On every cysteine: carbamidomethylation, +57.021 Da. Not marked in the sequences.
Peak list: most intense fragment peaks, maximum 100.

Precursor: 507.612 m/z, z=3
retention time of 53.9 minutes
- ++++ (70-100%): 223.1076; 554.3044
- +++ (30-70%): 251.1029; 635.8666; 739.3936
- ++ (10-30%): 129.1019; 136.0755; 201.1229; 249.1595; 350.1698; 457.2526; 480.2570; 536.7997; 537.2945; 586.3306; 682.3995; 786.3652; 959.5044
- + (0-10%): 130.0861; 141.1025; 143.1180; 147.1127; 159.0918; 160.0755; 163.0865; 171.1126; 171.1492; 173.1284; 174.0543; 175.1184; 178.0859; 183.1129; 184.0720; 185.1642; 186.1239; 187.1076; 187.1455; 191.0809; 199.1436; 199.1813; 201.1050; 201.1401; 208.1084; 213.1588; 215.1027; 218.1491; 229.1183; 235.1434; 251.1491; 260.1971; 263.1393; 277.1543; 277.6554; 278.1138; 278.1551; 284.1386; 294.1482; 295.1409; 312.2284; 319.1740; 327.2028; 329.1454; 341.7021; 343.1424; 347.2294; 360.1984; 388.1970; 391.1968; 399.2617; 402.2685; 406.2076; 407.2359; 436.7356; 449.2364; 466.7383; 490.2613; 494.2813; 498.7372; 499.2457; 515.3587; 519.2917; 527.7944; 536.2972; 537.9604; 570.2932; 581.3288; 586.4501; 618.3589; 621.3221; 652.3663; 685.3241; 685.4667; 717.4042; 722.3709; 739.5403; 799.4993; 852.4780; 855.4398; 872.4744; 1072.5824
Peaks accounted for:
y(1) +R: 175.1184
y(3) +GQ: 360.1984
y(4) +P: 457.2526
y(5) +P: 554.3044
y(5)++: 277.6554
y(6) +K: 682.3995
y(6)++: 341.7021
y(7) +W[Trp->Kynurenin]: 872.4744
y(7)++: 436.7356
y(8) +S: 959.5044
y(8)++: 480.2570
y(9) +L: 1072.5824
y(9)++: 536.7997
y(10)++ +V: 586.3306
y(11)++ +V: 635.8666
y(12)++ +Y: 717.4042
b(2) +SY: 251.1029
b(3) +V: 350.1698
b(4) +V: 449.2364
y(7)-NH3: 855.4398
y(9)-H2O++: 527.7944
a(2): 223.1076
internal-VV-CO: 171.1492
internal-LS-CO: 173.1284
internal-LS-H2O: 183.1129
internal-VL-CO: 185.1642
internal-VV: 199.1436
internal-LS: 201.1229
internal-VL: 213.1588
internal-YV-CO: 235.1434
internal-YV: 263.1393
internal-SW[Trp->Kynurenin]: 278.1138
internal-VVL: 312.2284
internal-W[Trp->Kynurenin]K: 319.1740
internal-SW[Trp->Kynurenin]K-H2O: 388.1970
internal-LSW[Trp->Kynurenin]: 391.1968
internal-VVLS: 399.2617
internal-SW[Trp->Kynurenin]K: 406.2076
internal-LSW[Trp->Kynurenin]K: 519.2917
immonium Y: 136.0755
immonium W: 159.0918
Assignment: SYVVLSW[Trp->Kynurenin]KPPGQR [90%]
Molecular formula: C70H109N19O19; Monoisotopic mass: 1519.8147 Da; Cleavages seen: 11 of 12; Source protein: Myomesin-1 (Myom1, Q62234); Location: 632-644; Residues whose order the peaks leave open: G11-Q12

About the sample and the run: The sample analysed here came from Mus musculus. The sample: material: tibialis anterior muscle (pooled); extract: diGly (K-ε-GG) ubiquitin remnant peptide enrichment. The proteins underwent trypsin digestion. Spectra were acquired by HCD fragmentation; the instrument was Orbitrap Fusion Lumos.